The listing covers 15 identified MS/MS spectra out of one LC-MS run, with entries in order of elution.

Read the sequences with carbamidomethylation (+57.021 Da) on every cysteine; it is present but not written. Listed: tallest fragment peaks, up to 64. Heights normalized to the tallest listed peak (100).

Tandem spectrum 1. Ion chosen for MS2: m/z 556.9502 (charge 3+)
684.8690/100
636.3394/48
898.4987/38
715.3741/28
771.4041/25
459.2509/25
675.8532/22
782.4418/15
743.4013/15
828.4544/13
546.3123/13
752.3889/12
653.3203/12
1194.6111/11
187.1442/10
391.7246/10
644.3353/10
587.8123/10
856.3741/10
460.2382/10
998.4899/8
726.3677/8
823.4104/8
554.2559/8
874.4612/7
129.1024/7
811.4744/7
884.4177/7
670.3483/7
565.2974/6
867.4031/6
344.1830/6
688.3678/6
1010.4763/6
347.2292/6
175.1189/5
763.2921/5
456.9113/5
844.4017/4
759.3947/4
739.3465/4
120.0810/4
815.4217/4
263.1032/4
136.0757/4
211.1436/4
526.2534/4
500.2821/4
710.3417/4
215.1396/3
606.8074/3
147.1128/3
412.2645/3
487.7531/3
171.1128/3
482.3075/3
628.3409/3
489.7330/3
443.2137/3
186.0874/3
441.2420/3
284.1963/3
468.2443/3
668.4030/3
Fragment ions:
m/z 175.1189: y1
m/z 186.0874: b2
m/z 456.9113: y13^3
m/z 487.7531: y9^2
m/z 546.3123: y5
m/z 587.8123: y11^2
m/z 636.3394: y12^2
m/z 675.8532: y13-18^2
m/z 684.8690: y13^2
m/z 739.3465: b15-17^2
Hits: {"NADPPSLIAEDGTGRR": "90%"}
Modifications: none
Error: +3.6 ppm
Another precursor seems to contribute: RVGVEETPEV [z=2] - y3 344.1830, b4 412.2645, b6 670.3483, b7 771.4041

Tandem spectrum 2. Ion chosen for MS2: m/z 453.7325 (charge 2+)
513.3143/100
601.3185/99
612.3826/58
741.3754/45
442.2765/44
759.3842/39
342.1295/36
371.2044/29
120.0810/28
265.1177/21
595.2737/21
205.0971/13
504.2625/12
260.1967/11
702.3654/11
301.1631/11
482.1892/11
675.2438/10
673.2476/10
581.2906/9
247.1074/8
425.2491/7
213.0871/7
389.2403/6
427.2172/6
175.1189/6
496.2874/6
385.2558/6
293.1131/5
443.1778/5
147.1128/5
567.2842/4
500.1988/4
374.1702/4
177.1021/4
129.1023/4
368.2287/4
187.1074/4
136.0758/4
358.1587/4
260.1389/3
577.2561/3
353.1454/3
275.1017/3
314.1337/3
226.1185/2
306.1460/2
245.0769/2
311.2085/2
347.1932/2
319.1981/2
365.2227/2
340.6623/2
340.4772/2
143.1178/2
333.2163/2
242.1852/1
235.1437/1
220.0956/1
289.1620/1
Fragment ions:
m/z 120.0810: imm F
m/z 129.1023: y1-18
m/z 147.1128: y1
m/z 177.1021: a2
m/z 205.0971: b2
m/z 242.1852: y2-18
m/z 260.1967: y2
m/z 301.1631: y5^2
m/z 306.1460: b3
m/z 314.1337: int. TPD
m/z 342.1295: int. PDE
m/z 358.1587: int. DEL
m/z 389.2403: y3
m/z 443.1778: int. TPDE
m/z 504.2625: y4
m/z 601.3185: y5
m/z 702.3654: y6
m/z 741.3754: y7-18
m/z 759.3842: y7
Hits: {"FGTPDELK": "99%"}
Modifications: none
Error: +1.1 ppm
Another precursor seems to contribute: EYVAGPLR [z=2] - y1 175.1189, b2 293.1131, y3 385.2558, y4 442.2765, y5 513.3143, y6 612.3826

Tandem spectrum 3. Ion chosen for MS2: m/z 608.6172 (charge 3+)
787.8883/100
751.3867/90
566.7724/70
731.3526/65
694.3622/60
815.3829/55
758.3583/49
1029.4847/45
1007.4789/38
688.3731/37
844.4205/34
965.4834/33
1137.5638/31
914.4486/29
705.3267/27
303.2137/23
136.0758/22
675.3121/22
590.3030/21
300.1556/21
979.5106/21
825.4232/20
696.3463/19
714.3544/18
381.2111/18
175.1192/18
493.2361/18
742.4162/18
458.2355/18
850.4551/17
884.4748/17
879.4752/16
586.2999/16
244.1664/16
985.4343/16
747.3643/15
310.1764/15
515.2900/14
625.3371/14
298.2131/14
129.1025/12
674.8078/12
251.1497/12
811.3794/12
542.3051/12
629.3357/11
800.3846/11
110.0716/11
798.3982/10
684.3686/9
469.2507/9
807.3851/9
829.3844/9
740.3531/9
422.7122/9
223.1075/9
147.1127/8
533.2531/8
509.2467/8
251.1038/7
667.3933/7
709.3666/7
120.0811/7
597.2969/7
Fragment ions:
m/z 110.0716: imm H
m/z 136.0758: imm Y
m/z 175.1192: y1
m/z 223.1075: a2
m/z 251.1038: b2
m/z 303.2137: y2
m/z 515.2900: y4
m/z 629.3357: y5
m/z 742.4162: y6
m/z 879.4752: y7
m/z 1137.5638: y9
Hits: {"YSYCIEEHLNPDKR": "90%"}
Modifications: only the fixed ones
Error: -0.6 ppm

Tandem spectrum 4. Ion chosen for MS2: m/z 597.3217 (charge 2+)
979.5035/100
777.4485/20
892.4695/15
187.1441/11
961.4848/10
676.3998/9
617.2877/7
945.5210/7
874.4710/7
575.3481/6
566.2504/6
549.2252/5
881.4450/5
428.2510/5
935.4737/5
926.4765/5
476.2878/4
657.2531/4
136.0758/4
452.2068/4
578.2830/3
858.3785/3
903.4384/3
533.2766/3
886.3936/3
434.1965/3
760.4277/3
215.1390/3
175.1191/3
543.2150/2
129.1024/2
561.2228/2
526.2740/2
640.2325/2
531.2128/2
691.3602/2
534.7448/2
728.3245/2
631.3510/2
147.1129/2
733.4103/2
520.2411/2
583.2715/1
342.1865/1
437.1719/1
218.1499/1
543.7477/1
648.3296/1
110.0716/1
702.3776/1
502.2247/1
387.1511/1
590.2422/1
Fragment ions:
m/z 175.1191: y1
m/z 187.1441: a2
m/z 215.1390: b2
m/z 476.2878: y4
m/z 575.3481: y5
m/z 676.3998: y6
m/z 760.4277: y7-17
m/z 777.4485: y7
m/z 874.4710: y8-18
m/z 892.4695: y8
m/z 961.4848: y9-18
m/z 979.5035: y9
Hits: {"TLSDTTVSTLR": "99%"}
Modifications: none
Error: -0.9 ppm

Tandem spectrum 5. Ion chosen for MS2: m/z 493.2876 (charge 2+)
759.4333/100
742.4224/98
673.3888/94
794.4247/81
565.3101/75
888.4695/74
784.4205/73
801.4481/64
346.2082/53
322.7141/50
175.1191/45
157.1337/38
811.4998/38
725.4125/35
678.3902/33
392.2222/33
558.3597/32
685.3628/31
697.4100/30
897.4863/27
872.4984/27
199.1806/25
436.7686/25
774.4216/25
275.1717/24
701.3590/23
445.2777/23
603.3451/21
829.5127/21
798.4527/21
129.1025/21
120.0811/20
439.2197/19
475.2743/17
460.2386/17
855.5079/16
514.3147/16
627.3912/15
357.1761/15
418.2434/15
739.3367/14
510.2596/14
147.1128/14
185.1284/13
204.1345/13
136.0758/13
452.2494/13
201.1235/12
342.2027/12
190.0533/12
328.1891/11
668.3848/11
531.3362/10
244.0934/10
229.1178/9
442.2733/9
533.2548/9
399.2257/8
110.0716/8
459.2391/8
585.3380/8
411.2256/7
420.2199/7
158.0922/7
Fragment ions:
m/z 129.1025: y1-18
m/z 147.1128: y1
m/z 157.1337: a2
m/z 185.1284: b2
m/z 204.1345: y2
m/z 275.1717: y3
m/z 328.1891: y7-18^2
m/z 346.2082: y4
m/z 357.1761: int. LQD
m/z 392.2222: y8-18^2
m/z 399.2257: int. DLVA
m/z 445.2777: y5
m/z 558.3597: y6
m/z 673.3888: y7
m/z 784.4205: y8-17
m/z 801.4481: y8
Hits: {"ALQDLVAAGK": "99%"}
Modifications: none
Error: +0.3 ppm

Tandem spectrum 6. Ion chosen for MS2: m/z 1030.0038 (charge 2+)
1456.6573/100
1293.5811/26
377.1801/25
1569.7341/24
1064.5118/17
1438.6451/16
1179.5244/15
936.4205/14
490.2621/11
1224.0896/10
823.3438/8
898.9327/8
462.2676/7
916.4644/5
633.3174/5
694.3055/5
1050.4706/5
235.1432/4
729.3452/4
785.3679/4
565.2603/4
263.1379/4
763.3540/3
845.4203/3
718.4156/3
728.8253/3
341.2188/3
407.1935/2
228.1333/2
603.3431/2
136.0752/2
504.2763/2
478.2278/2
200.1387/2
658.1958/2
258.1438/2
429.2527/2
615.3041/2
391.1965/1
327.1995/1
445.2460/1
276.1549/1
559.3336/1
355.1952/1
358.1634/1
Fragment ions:
m/z 136.0752: imm Y
m/z 200.1387: int. NL-28
m/z 228.1333: int. NL
m/z 235.1432: a2
m/z 258.1438: y2-18
m/z 263.1379: b2
m/z 276.1549: y2
m/z 327.1995: int. VNL
m/z 377.1801: b3
m/z 391.1965: int. IYN
m/z 407.1935: y3
m/z 462.2676: a4
m/z 478.2278: y4
m/z 490.2621: b4
m/z 504.2763: int. NLIY
m/z 565.2603: y5
m/z 603.3431: b5
m/z 694.3055: y6
m/z 728.8253: y12^2
m/z 785.3679: y13^2
m/z 823.3438: y7
m/z 898.9327: y15^2
m/z 936.4205: y8
m/z 1064.5118: y9
m/z 1179.5244: y10
m/z 1293.5811: y11
m/z 1438.6451: y12-18
m/z 1456.6573: y12
m/z 1569.7341: y13
Hits: {"YVNLIYNDKLEESAMEK": "99%"}
Modifications: none
Error: -2.4 ppm

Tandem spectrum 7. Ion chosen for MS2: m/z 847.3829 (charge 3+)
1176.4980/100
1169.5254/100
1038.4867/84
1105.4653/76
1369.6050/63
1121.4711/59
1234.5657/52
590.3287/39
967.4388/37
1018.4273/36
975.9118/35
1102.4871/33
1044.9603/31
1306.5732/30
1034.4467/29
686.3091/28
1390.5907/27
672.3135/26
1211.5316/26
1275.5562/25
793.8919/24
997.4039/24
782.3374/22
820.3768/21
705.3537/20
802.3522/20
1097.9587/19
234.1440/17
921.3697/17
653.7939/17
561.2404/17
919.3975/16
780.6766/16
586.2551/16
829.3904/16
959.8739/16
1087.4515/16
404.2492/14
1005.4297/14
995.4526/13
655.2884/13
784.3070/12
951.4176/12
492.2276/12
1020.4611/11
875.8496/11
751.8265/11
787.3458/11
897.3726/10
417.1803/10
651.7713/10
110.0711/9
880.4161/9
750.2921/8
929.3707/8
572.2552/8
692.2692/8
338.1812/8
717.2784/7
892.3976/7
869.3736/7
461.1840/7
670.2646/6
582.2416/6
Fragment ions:
m/z 110.0711: imm H
m/z 234.1440: y2
m/z 338.1812: b3
m/z 404.2492: y4
m/z 561.2404: b10^2
m/z 590.3287: y5
m/z 653.7939: y11^2
m/z 686.3091: b12^2
m/z 705.3537: y6
m/z 751.8265: b13^2
m/z 780.6766: y20^3
m/z 787.3458: b14^2
m/z 802.3522: y14-18^2
m/z 820.3768: y7
m/z 967.4388: y8
m/z 975.9118: b17^2
m/z 1020.4611: y9-18
m/z 1038.4867: y9
m/z 1044.9603: y18^2
m/z 1121.4711: b10
m/z 1169.5254: y10
m/z 1234.5657: b11
m/z 1306.5732: y11
Hits: {"VTHNGLCHSDLHMAFDDWGISK": "99%"}
Modifications: only the fixed ones
Error: -4.1 ppm

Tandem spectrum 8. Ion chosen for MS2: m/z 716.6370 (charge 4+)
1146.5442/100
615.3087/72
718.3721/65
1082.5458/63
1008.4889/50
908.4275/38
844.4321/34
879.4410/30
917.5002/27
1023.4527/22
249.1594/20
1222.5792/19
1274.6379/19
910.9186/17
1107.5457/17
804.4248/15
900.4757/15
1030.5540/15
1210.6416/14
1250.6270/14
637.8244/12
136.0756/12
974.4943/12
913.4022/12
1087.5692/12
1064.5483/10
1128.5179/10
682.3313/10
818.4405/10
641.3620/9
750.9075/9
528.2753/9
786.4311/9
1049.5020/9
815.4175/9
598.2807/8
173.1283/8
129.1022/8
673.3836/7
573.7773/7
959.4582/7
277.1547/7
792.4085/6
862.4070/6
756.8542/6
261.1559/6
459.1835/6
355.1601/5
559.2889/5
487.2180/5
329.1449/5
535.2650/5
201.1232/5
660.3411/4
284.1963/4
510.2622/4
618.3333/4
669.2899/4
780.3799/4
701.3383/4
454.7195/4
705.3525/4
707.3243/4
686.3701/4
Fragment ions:
m/z 129.1022: y1-18
m/z 136.0756: imm Y
m/z 249.1594: a2
m/z 261.1559: y2
m/z 277.1547: b2
m/z 284.1963: int. GIL
m/z 355.1601: int. PGAE
m/z 573.7773: y11^2
m/z 598.2807: y6-17
m/z 615.3087: y6
m/z 637.8244: y12^2
m/z 705.3525: b6
m/z 750.9075: y14^2
m/z 786.4311: b14-18^2
m/z 804.4248: b7
m/z 815.4175: y8
m/z 900.4757: y17^2
m/z 917.5002: b8
m/z 1030.5540: y19^2
m/z 1049.5020: y10
m/z 1082.5458: y11-64
m/z 1128.5179: y11-18
m/z 1146.5442: y11
m/z 1210.6416: y12-64
m/z 1250.6270: b11
m/z 1274.6379: y12
Hits: {"YLADNKVLFEGILLKPSM[+15.9949]VTPGAENK": "99%"}
Modifications: oxidation on M18
Error: -0.4 ppm
Another precursor seems to contribute: SLEPFYDKFDPEFVNM[+15.9949]R [z=3] - b2 201.1232, y4 535.2650, y5 682.3313, y7 908.4275, y8 1023.4527

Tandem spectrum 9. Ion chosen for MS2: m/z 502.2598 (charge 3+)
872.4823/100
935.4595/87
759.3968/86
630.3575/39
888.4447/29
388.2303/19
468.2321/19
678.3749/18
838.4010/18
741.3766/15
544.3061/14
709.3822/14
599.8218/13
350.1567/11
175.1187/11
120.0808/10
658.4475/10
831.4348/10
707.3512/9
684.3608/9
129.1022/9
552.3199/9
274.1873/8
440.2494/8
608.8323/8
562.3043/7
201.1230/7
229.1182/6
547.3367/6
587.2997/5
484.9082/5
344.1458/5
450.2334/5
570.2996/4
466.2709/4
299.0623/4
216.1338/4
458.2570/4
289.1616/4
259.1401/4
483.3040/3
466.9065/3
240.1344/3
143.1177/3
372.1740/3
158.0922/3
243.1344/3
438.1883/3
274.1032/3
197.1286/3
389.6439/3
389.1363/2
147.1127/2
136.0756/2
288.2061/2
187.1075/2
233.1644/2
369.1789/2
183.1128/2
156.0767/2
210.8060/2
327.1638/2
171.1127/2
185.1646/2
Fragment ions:
m/z 120.0808: imm F
m/z 158.0922: y1-17
m/z 175.1187: y1
m/z 201.1230: a2
m/z 229.1182: b2
m/z 344.1458: int. DLD
m/z 468.2321: y7^2
m/z 547.3367: y4
m/z 678.3749: y5
m/z 838.4010: y6
m/z 935.4595: y7
Hits: {"IDLDLPCMFKPR": "99%"}
Modifications: only the fixed ones
Error: -0.1 ppm

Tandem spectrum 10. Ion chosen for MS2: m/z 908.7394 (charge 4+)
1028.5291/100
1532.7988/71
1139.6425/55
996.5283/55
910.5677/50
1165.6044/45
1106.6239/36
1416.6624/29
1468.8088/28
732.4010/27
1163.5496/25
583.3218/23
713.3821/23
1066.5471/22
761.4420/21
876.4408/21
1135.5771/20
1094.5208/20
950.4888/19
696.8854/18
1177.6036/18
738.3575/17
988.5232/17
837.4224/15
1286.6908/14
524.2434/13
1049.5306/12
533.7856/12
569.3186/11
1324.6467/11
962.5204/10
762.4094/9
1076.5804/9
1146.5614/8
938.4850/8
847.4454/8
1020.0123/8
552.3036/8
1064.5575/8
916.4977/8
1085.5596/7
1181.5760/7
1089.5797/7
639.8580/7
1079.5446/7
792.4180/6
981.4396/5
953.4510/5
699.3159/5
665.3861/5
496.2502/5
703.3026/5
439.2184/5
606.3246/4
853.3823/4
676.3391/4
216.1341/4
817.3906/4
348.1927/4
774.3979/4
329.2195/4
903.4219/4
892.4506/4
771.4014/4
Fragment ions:
m/z 216.1341: b2
m/z 329.2195: b3
m/z 524.2434: int. PTSTH
m/z 533.7856: b9^2
m/z 583.3218: b10^2
m/z 606.3246: y5
m/z 639.8580: b11^2
m/z 696.8854: b12^2
m/z 732.4010: b13^2
m/z 738.3575: int. PEHVFQ
m/z 762.4094: y7
m/z 962.5204: y9
m/z 996.5283: y19-64^2
m/z 1020.0123: y19-17^2
m/z 1028.5291: y19^2
m/z 1049.5306: b9-17
m/z 1066.5471: b9
m/z 1076.5804: y20-17^2
m/z 1177.6036: y22^2
m/z 1286.6908: y12-18
m/z 1468.8088: y14-64
m/z 1532.7988: y14
Hits: {"SKIPEHVFQVINALPTSTHPMTQLSIGVM[+15.9949]ALQK": "90%"}
Modifications: oxidation on M29
Error: +0.5 ppm

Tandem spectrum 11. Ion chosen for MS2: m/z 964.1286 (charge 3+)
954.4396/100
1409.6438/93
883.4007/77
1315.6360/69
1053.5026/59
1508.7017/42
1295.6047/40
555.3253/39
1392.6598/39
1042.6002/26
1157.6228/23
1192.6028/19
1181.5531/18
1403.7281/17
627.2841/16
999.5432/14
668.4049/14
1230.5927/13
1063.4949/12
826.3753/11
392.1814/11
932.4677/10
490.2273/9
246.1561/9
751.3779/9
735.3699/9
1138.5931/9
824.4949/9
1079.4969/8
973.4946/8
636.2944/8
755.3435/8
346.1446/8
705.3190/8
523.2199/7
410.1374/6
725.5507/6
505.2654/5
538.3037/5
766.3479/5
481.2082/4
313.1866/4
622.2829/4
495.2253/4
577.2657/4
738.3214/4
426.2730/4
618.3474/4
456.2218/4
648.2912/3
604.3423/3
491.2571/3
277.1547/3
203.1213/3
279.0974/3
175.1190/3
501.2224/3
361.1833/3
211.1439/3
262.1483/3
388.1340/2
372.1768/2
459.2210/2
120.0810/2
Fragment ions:
m/z 120.0810: imm F
m/z 175.1190: y1
m/z 203.1213: a2
m/z 246.1561: y2
m/z 277.1547: int. YL
m/z 279.0974: int. DY
m/z 346.1446: b3
m/z 361.1833: y3
m/z 372.1768: int. LEE
m/z 388.1340: int. EEE
m/z 392.1814: int. DYL
m/z 410.1374: int. MDY
m/z 456.2218: int. VNNQ
m/z 490.2273: y4
m/z 505.2654: int. DYLL
m/z 523.2199: int. MDYL
m/z 622.2829: b5
m/z 627.2841: y5
m/z 705.3190: y13^2
m/z 735.3699: b6
m/z 738.3214: y6-17
m/z 755.3435: y6
m/z 826.3753: y7
m/z 883.4007: y8
m/z 954.4396: y9
m/z 1053.5026: y10
m/z 1181.5531: y11
m/z 1295.6047: y12
m/z 1409.6438: y13
m/z 1508.7017: y14
Hits: {"VMDYLLLEEEFVNNQVAGAQHEDAR": "99%"}
Modifications: none
Error: +1.3 ppm

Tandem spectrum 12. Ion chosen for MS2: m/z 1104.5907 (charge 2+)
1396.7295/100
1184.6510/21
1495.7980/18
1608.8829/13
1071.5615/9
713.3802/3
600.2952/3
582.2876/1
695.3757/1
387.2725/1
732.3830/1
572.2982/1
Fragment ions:
m/z 387.2725: y3
m/z 582.2876: b7-18
m/z 600.2952: b7
m/z 695.3757: b8-18
m/z 713.3802: b8
m/z 732.3830: y6
m/z 1071.5615: y9
m/z 1184.6510: y10
m/z 1396.7295: y12
m/z 1495.7980: y13
m/z 1608.8829: y14
Hits: {"DAGVSGLLVPDIPLEETDIVR": "90%"}
Modifications: none
Error: -0.8 ppm

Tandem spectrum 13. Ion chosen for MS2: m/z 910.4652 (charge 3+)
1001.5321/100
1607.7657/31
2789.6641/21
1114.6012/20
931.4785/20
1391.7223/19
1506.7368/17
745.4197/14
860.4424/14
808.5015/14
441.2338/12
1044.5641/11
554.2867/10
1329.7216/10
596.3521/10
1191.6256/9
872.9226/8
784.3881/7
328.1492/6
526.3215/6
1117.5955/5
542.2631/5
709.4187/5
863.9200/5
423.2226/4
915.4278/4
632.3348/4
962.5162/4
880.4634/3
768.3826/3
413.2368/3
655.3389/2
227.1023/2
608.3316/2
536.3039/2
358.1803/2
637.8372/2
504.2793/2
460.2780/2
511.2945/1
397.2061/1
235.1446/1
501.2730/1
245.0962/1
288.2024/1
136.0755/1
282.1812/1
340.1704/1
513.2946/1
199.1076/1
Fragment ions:
m/z 245.0962: b2
m/z 288.2024: y2
m/z 340.1704: b3-18
m/z 358.1803: b3
m/z 413.2368: int. LADI
m/z 504.2793: y4
m/z 632.3348: y5
m/z 745.4197: y6
m/z 860.4424: y7
m/z 863.9200: y15-18^2
m/z 872.9226: y15^2
m/z 931.4785: y8
m/z 1044.5641: y9
m/z 1191.6256: y10
m/z 1391.7223: y12
m/z 1506.7368: y13
m/z 1607.7657: y14
Hits: {"M[+15.9949]PLSNLTIVHTDAEFLADIQSELR": "99%"}
Modifications: oxidation on M1
Error: -0.2 ppm

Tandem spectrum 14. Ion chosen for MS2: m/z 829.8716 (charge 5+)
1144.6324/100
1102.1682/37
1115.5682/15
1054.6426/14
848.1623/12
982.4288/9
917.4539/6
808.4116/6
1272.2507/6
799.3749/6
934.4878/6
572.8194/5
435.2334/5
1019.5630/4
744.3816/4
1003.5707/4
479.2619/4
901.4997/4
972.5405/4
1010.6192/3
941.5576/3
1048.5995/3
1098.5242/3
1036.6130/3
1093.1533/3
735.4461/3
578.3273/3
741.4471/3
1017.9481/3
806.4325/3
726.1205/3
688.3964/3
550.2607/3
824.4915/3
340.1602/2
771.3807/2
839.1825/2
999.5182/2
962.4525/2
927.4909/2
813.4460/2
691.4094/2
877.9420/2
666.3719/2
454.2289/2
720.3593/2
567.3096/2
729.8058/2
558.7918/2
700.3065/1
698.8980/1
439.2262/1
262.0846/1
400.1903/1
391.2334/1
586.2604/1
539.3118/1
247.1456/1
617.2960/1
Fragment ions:
m/z 262.0846: int. M[+15.9949]N
m/z 340.1602: int. PGGGA
m/z 439.2262: int. PGGGAV
m/z 454.2289: int. PLQD
m/z 479.2619: y4
m/z 567.3096: int. PLQDL
m/z 572.8194: y10^2
m/z 578.3273: y5
m/z 691.4094: y6
m/z 741.4471: b7
m/z 744.3816: y13-17^2
m/z 806.4325: y7
m/z 824.4915: b25^3
m/z 848.1623: b26^3
m/z 917.4539: y8-17
m/z 934.4878: y8
m/z 941.5576: b9
m/z 1036.6130: b20-18^2
m/z 1054.6426: b10
m/z 1093.1533: b21-18^2
m/z 1102.1682: b21^2
m/z 1144.6324: y10
Hits: {"IDTGKLLSLLKPDGKLVQIGIPGGGAVM[+15.9949]NVPLQDLVFGQK": "90%"}
Modifications: oxidation on M28
Error: -2.8 ppm

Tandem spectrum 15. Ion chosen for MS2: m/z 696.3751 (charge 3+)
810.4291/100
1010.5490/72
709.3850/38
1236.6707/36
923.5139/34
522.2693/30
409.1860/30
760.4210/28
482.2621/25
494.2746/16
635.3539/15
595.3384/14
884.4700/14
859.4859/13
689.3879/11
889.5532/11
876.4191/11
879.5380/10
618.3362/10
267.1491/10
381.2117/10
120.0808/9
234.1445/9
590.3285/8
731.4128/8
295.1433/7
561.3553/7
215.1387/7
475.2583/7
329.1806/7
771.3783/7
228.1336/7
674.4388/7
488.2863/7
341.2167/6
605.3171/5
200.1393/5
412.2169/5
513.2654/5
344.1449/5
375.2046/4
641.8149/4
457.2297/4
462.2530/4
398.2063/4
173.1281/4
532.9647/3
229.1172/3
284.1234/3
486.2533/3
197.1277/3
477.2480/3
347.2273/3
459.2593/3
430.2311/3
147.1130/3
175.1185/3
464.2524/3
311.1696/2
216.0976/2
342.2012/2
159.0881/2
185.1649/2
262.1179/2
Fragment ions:
m/z 120.0808: imm F
m/z 147.1130: y1
m/z 197.1277: int. IT-18
m/z 200.1393: int. NI-28
m/z 215.1387: int. IT
m/z 216.0976: int. TN
m/z 228.1336: int. NI
m/z 229.1172: int. LD
m/z 234.1445: y2
m/z 262.1179: int. FN
m/z 267.1491: a2
m/z 295.1433: b2
m/z 311.1696: int. ITN-18
m/z 329.1806: int. ITN
m/z 341.2167: int. NII
m/z 342.2012: int. ILD
m/z 344.1449: int. LDD
m/z 375.2046: int. FNI
m/z 381.2117: y3
m/z 409.1860: b3
m/z 430.2311: int. TNLT
m/z 457.2297: int. ILDD
m/z 464.2524: y4-18
m/z 482.2621: y4
m/z 488.2863: int. FNII
m/z 494.2746: a4
m/z 522.2693: b4
m/z 595.3384: y5
m/z 635.3539: b5
m/z 709.3850: y6
m/z 731.4128: b6-17
m/z 810.4291: y7
m/z 923.5139: y8
m/z 1010.5490: y9
Hits: {"FFNIILDDVSITNLTFSK": "99%"}
Modifications: none
Error: +2.3 ppm

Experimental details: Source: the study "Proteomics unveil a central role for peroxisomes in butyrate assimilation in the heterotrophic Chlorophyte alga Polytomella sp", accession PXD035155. Taxon: Polytomella sp. SAG 198.80. Sample conditions: strain: SAG 198.80; material: cells; medium: HBP medium with butyrate (1 gC/L); time: exponential growth phase. The peptides come from proteins digested with trypsin. Analysis was carried out on Q Exactive HF.